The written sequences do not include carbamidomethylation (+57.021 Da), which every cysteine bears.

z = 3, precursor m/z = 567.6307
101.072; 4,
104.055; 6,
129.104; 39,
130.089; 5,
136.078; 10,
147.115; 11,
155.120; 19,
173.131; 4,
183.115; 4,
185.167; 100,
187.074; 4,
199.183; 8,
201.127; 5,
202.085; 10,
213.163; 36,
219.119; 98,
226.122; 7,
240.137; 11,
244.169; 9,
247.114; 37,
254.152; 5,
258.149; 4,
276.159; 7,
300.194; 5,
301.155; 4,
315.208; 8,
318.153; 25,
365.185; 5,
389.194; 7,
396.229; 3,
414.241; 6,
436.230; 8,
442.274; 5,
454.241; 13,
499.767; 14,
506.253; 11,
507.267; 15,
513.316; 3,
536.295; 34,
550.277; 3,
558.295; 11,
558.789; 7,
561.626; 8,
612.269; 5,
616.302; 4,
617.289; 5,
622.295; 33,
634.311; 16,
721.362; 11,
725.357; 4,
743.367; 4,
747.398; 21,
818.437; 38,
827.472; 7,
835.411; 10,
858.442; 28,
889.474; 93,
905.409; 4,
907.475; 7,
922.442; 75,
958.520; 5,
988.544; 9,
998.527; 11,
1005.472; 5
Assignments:
* 101.07 = immonium Q
* 104.06 = immonium M
* 129.10 = y1-18
* 130.09 = y1-17
* 147.12 = y1
* 240.14 = b2-18
* 244.17 = y2
* 258.15 = b2
* 414.24 = y7^2+
* 442.27 = y4
* 561.63 = p-18^3+
* 612.27 = b6-18
* 725.36 = b7-18
* 743.37 = b7
* 827.47 = y7
* 958.52 = y8
Sequence: EKADADIMEQKPTPK, probability 90%
PTMs: none
Calculated mass: 1699.8451 Da
Explained intensity: 13%
Bonds covered: 6 of 14
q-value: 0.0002
Source protein: P-type Ca(2+) transporter (RAK27_10115, A0AAW9JZU6)
Protein positions: 718-732
Taxon: Carnobacterium maltaromaticum
Neutral mass: 1699.870 Da
Order not fixed by the main ion series: E1-K2, A3-I7, E9-K11, P12-T13
Looks chimeric with: M[+15.9949]VAAIQTEEK (2+, m/z 568.29): b2 247.11, y2 276.16, b3 318.15, b4 389.19, y4 506.25, y5 634.31, y6 747.40, y7 818.44, y8 889.47, y9 988.54

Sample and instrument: Sample conditions: material: bacterial cells; medium: meat simulation medium; time: exponential growth phase. Digestion: trypsin. The mass spectrometer used was Q Exactive HF-X, with HCD as the fragmentation method.